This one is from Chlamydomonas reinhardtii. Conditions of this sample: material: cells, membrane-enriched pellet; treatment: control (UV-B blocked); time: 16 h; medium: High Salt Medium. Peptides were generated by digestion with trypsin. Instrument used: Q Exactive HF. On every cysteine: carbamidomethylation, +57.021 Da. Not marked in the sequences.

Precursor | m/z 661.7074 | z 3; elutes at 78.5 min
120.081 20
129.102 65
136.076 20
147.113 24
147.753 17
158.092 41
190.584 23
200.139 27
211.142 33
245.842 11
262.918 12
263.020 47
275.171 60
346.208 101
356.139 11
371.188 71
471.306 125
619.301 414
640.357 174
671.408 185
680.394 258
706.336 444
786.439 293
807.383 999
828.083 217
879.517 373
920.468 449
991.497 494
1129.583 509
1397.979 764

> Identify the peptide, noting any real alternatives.
AKPLVEQLIAITSGTDAGAK (prob. 0.99)

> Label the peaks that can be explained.
807.38  y9
991.50  y11
920.47  y10
706.34  y8
619.30  y7
680.39  int(PLVEQL)
346.21  y4
129.10  y1-H2O
275.17  y3
211.14  int(PL)
200.14  b2
147.11  y1

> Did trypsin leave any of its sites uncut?
No, none.

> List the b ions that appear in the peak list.
b2.

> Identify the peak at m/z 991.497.
Assignment for m/z 991.497: y11, i.e. the last 11 residues (AITSGTDAGAK), charge 1+.